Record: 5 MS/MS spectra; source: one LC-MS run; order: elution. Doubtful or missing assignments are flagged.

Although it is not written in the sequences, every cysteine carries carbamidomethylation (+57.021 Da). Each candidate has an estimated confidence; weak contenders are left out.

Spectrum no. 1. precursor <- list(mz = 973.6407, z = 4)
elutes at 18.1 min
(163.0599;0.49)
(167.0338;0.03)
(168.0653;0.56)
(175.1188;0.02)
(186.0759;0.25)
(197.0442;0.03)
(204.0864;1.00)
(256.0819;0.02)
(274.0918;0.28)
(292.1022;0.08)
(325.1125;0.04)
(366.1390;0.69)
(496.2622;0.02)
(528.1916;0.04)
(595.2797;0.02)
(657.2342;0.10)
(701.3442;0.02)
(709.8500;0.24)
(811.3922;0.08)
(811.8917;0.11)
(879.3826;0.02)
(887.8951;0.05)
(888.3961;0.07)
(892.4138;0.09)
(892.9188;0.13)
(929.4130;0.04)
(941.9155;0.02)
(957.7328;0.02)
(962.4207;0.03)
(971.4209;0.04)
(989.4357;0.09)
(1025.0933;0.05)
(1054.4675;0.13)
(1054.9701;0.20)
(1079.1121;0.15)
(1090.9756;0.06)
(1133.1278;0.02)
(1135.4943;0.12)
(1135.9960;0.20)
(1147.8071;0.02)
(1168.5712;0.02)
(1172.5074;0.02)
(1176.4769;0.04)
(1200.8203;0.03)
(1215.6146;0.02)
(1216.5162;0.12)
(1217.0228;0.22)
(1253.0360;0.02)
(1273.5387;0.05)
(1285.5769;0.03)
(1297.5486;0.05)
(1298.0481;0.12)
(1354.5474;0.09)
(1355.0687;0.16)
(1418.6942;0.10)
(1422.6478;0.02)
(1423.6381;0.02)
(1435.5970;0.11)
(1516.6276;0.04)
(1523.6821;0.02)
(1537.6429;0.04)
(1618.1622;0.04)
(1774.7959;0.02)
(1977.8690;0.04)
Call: N(+2116.76)HTHGACLVECPSHR, probability 0.90
Modifications: an N-glycan of composition HexNAc5Hex5NeuAc1 on N1
Error: -0.4 ppm
Matched intensity: 49%
Observed mass: 3890.534 Da
Residues the ladder does not order: N1-H2, G5-C11, P12-H14
Peak annotations:
(163.0599;0.49) "?"
(167.0338;0.03) "?"
(168.0653;0.56) "ox HexNAc-2H2O"
(175.1188;0.02) "y1+"
(186.0759;0.25) "ox HexNAc-H2O"
(197.0442;0.03) "?"
(204.0864;1.00) "ox HexNAc"
(256.0819;0.02) "?"
(274.0918;0.28) "ox NeuAc-H2O"
(292.1022;0.08) "ox NeuAc"
(325.1125;0.04) "?"
(366.1390;0.69) "ox HexHexNAc"
(496.2622;0.02) "y4+"
(528.1916;0.04) "ox Hex2HexNAc"
(595.2797;0.02) "?"
(657.2342;0.10) "ox HexHexNAcNeuAc"
(701.3442;0.02) "?"
(709.8500;0.24) "?"
(811.3922;0.08) "?"
(811.8917;0.11) "?"
(879.3826;0.02) "?"
(887.8951;0.05) "Y0++"
(888.3961;0.07) "Y0++ isotope"
(892.4138;0.09) "?"
(892.9188;0.13) "?"
(929.4130;0.04) "?"
(941.9155;0.02) "?"
(957.7328;0.02) "?"
(962.4207;0.03) "?"
(971.4209;0.04) "?"
(989.4357;0.09) "Y1++"
(1025.0933;0.05) "?"
(1054.4675;0.13) "?"
(1054.9701;0.20) "?"
(1079.1121;0.15) "?"
(1090.9756;0.06) "Y2++"
(1133.1278;0.02) "?"
(1135.4943;0.12) "?"
(1135.9960;0.20) "?"
(1147.8071;0.02) "?"
(1168.5712;0.02) "?"
(1172.5074;0.02) "?"
(1176.4769;0.04) "?"
(1200.8203;0.03) "?"
(1215.6146;0.02) "?"
(1216.5162;0.12) "?"
(1217.0228;0.22) "?"
(1253.0360;0.02) "Y4++"
(1273.5387;0.05) "?"
(1285.5769;0.03) "y11+"
(1297.5486;0.05) "?"
(1298.0481;0.12) "?"
(1354.5474;0.09) "?"
(1355.0687;0.16) "?"
(1418.6942;0.10) "?"
(1422.6478;0.02) "y12+"
(1423.6381;0.02) "?"
(1435.5970;0.11) "?"
(1516.6276;0.04) "?"
(1523.6821;0.02) "y13+"
(1537.6429;0.04) "?"
(1618.1622;0.04) "?"
(1774.7959;0.02) "Y0+"
(1977.8690;0.04) "Y1+"

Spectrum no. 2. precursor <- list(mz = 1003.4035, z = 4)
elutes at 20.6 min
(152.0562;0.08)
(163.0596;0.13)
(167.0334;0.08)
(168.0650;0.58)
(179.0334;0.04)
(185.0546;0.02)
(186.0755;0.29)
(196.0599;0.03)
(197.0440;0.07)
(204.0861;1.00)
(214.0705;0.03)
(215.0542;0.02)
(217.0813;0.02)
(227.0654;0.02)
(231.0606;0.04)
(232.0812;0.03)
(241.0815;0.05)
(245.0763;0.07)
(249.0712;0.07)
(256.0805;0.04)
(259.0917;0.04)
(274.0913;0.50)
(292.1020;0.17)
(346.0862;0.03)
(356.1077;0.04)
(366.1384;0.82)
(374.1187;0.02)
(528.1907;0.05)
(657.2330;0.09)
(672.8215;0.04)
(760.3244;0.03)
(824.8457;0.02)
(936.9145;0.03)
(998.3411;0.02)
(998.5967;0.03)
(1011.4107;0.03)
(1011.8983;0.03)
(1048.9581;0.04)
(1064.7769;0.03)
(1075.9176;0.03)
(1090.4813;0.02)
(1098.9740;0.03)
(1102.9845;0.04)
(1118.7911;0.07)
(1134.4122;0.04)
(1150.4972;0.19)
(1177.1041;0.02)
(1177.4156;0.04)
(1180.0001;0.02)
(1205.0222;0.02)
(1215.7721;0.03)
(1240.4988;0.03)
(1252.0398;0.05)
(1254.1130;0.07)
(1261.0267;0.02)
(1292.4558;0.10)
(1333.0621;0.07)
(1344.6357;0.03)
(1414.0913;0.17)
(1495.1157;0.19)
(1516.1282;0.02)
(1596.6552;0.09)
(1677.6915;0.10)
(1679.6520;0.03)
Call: no confident match
Observed mass: 4009.585 Da

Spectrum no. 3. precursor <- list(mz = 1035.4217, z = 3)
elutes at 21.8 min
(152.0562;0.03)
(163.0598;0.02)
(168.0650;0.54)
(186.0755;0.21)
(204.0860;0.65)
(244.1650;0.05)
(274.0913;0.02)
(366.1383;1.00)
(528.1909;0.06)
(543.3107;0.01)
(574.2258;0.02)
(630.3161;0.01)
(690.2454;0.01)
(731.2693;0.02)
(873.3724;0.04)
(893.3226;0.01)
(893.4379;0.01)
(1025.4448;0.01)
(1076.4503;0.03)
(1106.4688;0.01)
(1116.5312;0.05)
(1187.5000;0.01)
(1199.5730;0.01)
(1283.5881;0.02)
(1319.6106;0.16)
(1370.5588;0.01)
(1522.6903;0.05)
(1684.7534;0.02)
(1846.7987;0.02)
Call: N(+1987.71)ECGILADPK, probability 0.90
Modifications: an N-glycan of composition HexNAc5Hex6 on N1
Error: +0.4 ppm
Matched intensity: 92%
Observed mass: 3103.243 Da
Residues the ladder does not order: N1-I5, L6-D8, P9-K10
Peak annotations:
(152.0562;0.03) "?"
(163.0598;0.02) "?"
(168.0650;0.54) "ox HexNAc-2H2O"
(186.0755;0.21) "ox HexNAc-H2O"
(204.0860;0.65) "ox HexNAc"
(244.1650;0.05) "y2+"
(274.0913;0.02) "?"
(366.1383;1.00) "ox HexHexNAc"
(528.1909;0.06) "ox Hex2HexNAc"
(543.3107;0.01) "y5+"
(574.2258;0.02) "b5+"
(630.3161;0.01) "?"
(690.2454;0.01) "?"
(731.2693;0.02) "?"
(873.3724;0.04) "b8+"
(893.3226;0.01) "?"
(893.4379;0.01) "?"
(1025.4448;0.01) "?"
(1076.4503;0.03) "?"
(1106.4688;0.01) "?"
(1116.5312;0.05) "Y0+"
(1187.5000;0.01) "?"
(1199.5730;0.01) "?"
(1283.5881;0.02) "?"
(1319.6106;0.16) "Y1+"
(1370.5588;0.01) "?"
(1522.6903;0.05) "Y2+"
(1684.7534;0.02) "Y3+"
(1846.7987;0.02) "Y4+"

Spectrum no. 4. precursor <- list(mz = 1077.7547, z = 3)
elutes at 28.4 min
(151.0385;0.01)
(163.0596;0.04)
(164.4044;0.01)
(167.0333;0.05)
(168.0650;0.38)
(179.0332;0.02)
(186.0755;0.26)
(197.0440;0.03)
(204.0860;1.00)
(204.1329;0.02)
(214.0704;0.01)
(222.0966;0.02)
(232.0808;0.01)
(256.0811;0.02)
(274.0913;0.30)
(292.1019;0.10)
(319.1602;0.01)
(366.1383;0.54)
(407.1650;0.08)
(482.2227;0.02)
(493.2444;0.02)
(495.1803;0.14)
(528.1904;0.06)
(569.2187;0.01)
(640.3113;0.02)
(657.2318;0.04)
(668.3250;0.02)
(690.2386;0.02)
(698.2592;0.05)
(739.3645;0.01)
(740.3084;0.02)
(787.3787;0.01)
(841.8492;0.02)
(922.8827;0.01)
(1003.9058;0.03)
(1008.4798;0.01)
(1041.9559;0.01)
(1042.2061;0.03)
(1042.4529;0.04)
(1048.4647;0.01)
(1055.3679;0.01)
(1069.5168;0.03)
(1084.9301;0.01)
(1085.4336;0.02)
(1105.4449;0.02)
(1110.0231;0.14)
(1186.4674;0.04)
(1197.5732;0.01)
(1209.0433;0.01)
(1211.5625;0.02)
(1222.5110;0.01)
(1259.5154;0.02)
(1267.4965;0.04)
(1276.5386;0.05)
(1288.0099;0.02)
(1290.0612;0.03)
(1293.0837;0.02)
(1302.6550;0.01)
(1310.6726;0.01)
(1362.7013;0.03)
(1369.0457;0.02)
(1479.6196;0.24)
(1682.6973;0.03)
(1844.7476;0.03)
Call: NNCTFFSCVK and an N-glycan of composition HexNAc5Hex4NeuAc1 (+1954.704 Da), position not fixed by the fragments, probability 0.90
Observed mass: 3230.242 Da
Peak annotations:
(151.0385;0.01) "?"
(163.0596;0.04) "?"
(164.4044;0.01) "?"
(167.0333;0.05) "?"
(168.0650;0.38) "ox HexNAc-2H2O"
(179.0332;0.02) "?"
(186.0755;0.26) "ox HexNAc-H2O"
(197.0440;0.03) "?"
(204.0860;1.00) "ox HexNAc"
(204.1329;0.02) "?"
(214.0704;0.01) "?"
(222.0966;0.02) "?"
(232.0808;0.01) "?"
(256.0811;0.02) "?"
(274.0913;0.30) "ox NeuAc-H2O"
(292.1019;0.10) "ox NeuAc"
(319.1602;0.01) "?"
(366.1383;0.54) "ox HexHexNAc"
(407.1650;0.08) "?"
(482.2227;0.02) "?"
(493.2444;0.02) "y4+"
(495.1803;0.14) "?"
(528.1904;0.06) "ox Hex2HexNAc"
(569.2187;0.01) "?"
(640.3113;0.02) "y5+"
(657.2318;0.04) "ox HexHexNAcNeuAc"
(668.3250;0.02) "?"
(690.2386;0.02) "?"
(698.2592;0.05) "?"
(739.3645;0.01) "?"
(740.3084;0.02) "Y1++"
(787.3787;0.01) "y6+"
(841.8492;0.02) "Y2++"
(922.8827;0.01) "Y3++"
(1003.9058;0.03) "Y4++"
(1008.4798;0.01) "?"
(1041.9559;0.01) "?"
(1042.2061;0.03) "?"
(1042.4529;0.04) "?"
(1048.4647;0.01) "y8+"
(1055.3679;0.01) "?"
(1069.5168;0.03) "?"
(1084.9301;0.01) "Y5++"
(1085.4336;0.02) "Y5++ isotope"
(1105.4449;0.02) "?"
(1110.0231;0.14) "?"
(1186.4674;0.04) "?"
(1197.5732;0.01) "?"
(1209.0433;0.01) "?"
(1211.5625;0.02) "?"
(1222.5110;0.01) "?"
(1259.5154;0.02) "?"
(1267.4965;0.04) "?"
(1276.5386;0.05) "Y0+"
(1288.0099;0.02) "?"
(1290.0612;0.03) "?"
(1293.0837;0.02) "?"
(1302.6550;0.01) "?"
(1310.6726;0.01) "?"
(1362.7013;0.03) "?"
(1369.0457;0.02) "?"
(1479.6196;0.24) "Y1+"
(1682.6973;0.03) "Y2+"
(1844.7476;0.03) "Y3+"

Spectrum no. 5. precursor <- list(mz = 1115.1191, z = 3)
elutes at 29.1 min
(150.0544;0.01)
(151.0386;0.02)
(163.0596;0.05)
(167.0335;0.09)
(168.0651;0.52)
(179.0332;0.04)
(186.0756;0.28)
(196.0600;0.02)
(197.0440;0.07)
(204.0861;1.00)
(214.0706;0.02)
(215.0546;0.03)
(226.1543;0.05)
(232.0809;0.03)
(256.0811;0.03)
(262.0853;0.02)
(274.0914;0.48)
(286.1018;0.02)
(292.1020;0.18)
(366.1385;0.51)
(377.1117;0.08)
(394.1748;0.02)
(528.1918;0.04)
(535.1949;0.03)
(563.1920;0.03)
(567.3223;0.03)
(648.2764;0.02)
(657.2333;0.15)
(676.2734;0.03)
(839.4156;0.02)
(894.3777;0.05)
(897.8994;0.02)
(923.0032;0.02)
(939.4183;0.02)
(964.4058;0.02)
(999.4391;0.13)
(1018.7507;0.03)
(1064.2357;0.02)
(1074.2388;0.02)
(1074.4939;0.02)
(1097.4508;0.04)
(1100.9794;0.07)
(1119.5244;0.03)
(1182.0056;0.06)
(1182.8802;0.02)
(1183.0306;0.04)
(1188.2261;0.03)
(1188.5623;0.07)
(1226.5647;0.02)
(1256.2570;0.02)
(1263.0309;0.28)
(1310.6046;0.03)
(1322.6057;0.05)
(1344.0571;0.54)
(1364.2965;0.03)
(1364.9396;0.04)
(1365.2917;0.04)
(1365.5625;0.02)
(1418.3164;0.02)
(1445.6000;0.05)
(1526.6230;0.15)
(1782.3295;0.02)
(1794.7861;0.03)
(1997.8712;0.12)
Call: TCDWLPKPN(+1548.54)MSASCK, probability 0.90
Modifications: an N-glycan of composition HexNAc3Hex4NeuAc1 on N9
Error: +0.2 ppm
Matched intensity: 79%
Observed mass: 3342.335 Da
Residues the ladder does not order: T1-C2, P6-K7, P8-A12, S13-K15
Peak annotations:
(150.0544;0.01) "?"
(151.0386;0.02) "?"
(163.0596;0.05) "?"
(167.0335;0.09) "?"
(168.0651;0.52) "ox HexNAc-2H2O"
(179.0332;0.04) "?"
(186.0756;0.28) "ox HexNAc-H2O"
(196.0600;0.02) "?"
(197.0440;0.07) "?"
(204.0861;1.00) "ox HexNAc"
(214.0706;0.02) "?"
(215.0546;0.03) "?"
(226.1543;0.05) "int PK"
(232.0809;0.03) "?"
(256.0811;0.03) "?"
(262.0853;0.02) "b2+"
(274.0914;0.48) "ox NeuAc-H2O"
(286.1018;0.02) "?"
(292.1020;0.18) "ox NeuAc"
(366.1385;0.51) "ox HexHexNAc"
(377.1117;0.08) "b3+"
(394.1748;0.02) "y3+"
(528.1918;0.04) "ox Hex2HexNAc"
(535.1949;0.03) "a4+"
(563.1920;0.03) "b4+"
(567.3223;0.03) "?"
(648.2764;0.02) "a5+"
(657.2333;0.15) "ox HexHexNAcNeuAc"
(676.2734;0.03) "b5+"
(839.4156;0.02) "?"
(894.3777;0.05) "y8+"
(897.8994;0.02) "Y0++"
(923.0032;0.02) "?"
(939.4183;0.02) "?"
(964.4058;0.02) "?"
(999.4391;0.13) "Y1++"
(1018.7507;0.03) "?"
(1064.2357;0.02) "?"
(1074.2388;0.02) "?"
(1074.4939;0.02) "?"
(1097.4508;0.04) "?"
(1100.9794;0.07) "Y2++"
(1119.5244;0.03) "y10+"
(1182.0056;0.06) "Y3++"
(1182.8802;0.02) "?"
(1183.0306;0.04) "?"
(1188.2261;0.03) "?"
(1188.5623;0.07) "?"
(1226.5647;0.02) "?"
(1256.2570;0.02) "?"
(1263.0309;0.28) "Y4++"
(1310.6046;0.03) "?"
(1322.6057;0.05) "?"
(1344.0571;0.54) "Y5++"
(1364.2965;0.03) "?"
(1364.9396;0.04) "?"
(1365.2917;0.04) "?"
(1365.5625;0.02) "?"
(1418.3164;0.02) "?"
(1445.6000;0.05) "?"
(1526.6230;0.15) "?"
(1782.3295;0.02) "?"
(1794.7861;0.03) "Y0+"
(1997.8712;0.12) "Y1+"

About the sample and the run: Proteins digested either in solution (ISD) or by protein aggregation capture (PAC); optional plasma pretreatments coded SMSC and RPR; LC-MS/MS proteomics. Enzyme used for proteolysis: trypsin. Fragmentation technique: HCD.